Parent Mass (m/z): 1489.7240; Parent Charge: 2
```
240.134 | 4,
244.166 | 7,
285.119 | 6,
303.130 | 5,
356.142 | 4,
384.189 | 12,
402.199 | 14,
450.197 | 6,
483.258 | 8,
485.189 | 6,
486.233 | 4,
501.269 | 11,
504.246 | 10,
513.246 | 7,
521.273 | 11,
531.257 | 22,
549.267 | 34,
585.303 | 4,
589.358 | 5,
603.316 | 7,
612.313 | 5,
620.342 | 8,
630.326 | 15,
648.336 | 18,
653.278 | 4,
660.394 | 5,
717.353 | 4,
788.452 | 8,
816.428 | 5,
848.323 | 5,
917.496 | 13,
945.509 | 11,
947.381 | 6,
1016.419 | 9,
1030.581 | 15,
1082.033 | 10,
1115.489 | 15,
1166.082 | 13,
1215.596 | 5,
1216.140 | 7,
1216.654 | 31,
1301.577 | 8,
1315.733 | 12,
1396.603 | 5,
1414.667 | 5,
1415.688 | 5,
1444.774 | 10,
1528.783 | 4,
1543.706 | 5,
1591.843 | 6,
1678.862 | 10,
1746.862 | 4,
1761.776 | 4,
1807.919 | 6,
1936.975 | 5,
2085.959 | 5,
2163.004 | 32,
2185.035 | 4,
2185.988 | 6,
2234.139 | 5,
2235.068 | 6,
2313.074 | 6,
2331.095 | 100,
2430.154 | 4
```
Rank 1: VFSGSAVPAPEEESFEVWLEQATEIVK, 90%
Modifications: none
Share of listed intensity explained: 43%
Protein's organism: Homo sapiens
Measured neutral mass: 2977.433 Da
Order not shown by the fragments: V1-A6, P8-A9, P10-E11, T23-K27
What each peak is: 549.267 is b6, 1216.654 is y10, 531.257 is b6-H2O, 648.336 is b7, 1030.581 is y9, 630.326 is b7-H2O, 1166.082 is y20^2, 917.496 is y8, 1315.733 is y11, 521.273 is a6, 1444.774 is y12, 1678.862 is y14, 1082.033 is y18^2, 620.342 is a7, 788.452 is y7, 485.189 is int(PEEE), 1807.919 is y15, 1591.843 is y13, 660.394 is y6, 1936.975 is y16, 589.358 is y5, 303.130 is int(SGSA), 816.428 is b9, 653.278 is int(PAPEEE)

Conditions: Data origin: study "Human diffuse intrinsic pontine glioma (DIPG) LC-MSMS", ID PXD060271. Species of origin: Homo sapiens. Whole cell lysates pulled down with anti-Flag affinity gel; eluates run on SDS-PAGE, Coomassie-stained, all bands excised and in-gel digested; LC-MS/MS on Q Exactive HF; proteins searched against human UniProt at 1% FDR. Digest: trypsin. The instrument was Q Exactive HF, and the fragmentation method was HCD.